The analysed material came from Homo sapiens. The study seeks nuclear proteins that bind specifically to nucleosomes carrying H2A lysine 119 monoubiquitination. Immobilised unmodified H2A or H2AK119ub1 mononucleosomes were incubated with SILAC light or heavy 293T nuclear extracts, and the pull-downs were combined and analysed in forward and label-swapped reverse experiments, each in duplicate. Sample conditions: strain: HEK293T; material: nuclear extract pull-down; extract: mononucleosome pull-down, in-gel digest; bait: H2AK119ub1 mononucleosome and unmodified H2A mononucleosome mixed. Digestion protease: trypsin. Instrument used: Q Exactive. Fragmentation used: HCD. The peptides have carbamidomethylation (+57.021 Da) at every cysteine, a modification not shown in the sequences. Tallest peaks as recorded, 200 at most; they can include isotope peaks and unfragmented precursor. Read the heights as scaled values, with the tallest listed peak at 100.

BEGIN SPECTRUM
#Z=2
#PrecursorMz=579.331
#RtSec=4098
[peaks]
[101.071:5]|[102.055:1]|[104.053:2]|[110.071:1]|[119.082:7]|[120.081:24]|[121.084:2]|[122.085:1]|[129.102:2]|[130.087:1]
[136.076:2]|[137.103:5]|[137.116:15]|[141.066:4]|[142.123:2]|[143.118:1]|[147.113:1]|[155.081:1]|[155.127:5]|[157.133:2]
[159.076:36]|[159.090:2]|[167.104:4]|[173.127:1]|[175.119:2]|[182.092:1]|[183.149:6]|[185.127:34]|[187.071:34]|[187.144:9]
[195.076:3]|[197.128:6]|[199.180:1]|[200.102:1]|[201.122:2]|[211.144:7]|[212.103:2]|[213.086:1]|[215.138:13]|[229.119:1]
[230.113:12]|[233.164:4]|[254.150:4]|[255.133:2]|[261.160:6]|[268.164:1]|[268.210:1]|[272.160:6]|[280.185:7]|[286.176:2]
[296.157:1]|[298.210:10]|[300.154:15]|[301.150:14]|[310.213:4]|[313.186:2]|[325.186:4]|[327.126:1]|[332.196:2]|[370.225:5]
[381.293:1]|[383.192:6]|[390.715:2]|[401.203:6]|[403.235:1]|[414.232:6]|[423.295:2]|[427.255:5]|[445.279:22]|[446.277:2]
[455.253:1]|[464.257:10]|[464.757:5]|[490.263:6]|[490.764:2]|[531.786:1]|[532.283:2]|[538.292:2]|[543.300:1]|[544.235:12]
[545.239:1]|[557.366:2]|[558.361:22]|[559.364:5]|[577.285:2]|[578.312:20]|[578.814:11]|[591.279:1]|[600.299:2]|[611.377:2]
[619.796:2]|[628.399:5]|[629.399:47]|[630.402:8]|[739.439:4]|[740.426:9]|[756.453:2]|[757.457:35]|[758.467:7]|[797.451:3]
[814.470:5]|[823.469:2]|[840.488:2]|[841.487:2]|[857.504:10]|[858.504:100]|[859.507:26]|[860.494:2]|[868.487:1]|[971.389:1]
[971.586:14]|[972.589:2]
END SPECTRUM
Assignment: DAITQALFLR[+10.0083]
Probability: 0.99
Mods: a heavy SILAC label on R10
Theoretical neutral mass: 1156.6480 Da
Intensity explained: 69%
Bonds covered: 8 of 9
Source protein: WD repeat-containing protein 3 (WDR3, Q9UNX4)
Position in protein: 150-159
Taxon: Homo sapiens
Neutral mass: 1156.647 Da
Order not shown by the fragments: D1-A2
Peak identities: y1 at 185.127, y2 at 298.210, y3 at 445.279, y4 at 558.361, y5 at 629.399, y6 at 757.457, y7 at 858.504, y8 at 971.586, b2 at 187.071, b3 at 300.154, b4 at 401.203, b6 at 600.299, y6-NH3 at 740.426, y7-H2O at 840.488, b4-H2O at 383.192, a2 at 159.076, a3 at 272.160, IT-CO internal at 187.144, IT-H2O internal at 197.128, QA internal at 200.102, TQ-H2O internal at 212.103, IT internal at 215.138, TQ internal at 230.113, LF-CO internal at 233.164, LF internal at 261.160, AIT-H2O internal at 268.164, AIT internal at 286.176, TQA internal at 301.150, QAL internal at 313.186, ALF internal at 332.196, AITQ internal at 414.232, immonium Q at 101.071, immonium F at 120.081, immonium F 13C at 121.084, y4 13C at 559.364, y5 13C at 630.402, y6 13C at 758.467, y7 13C at 859.507, y8 13C at 972.589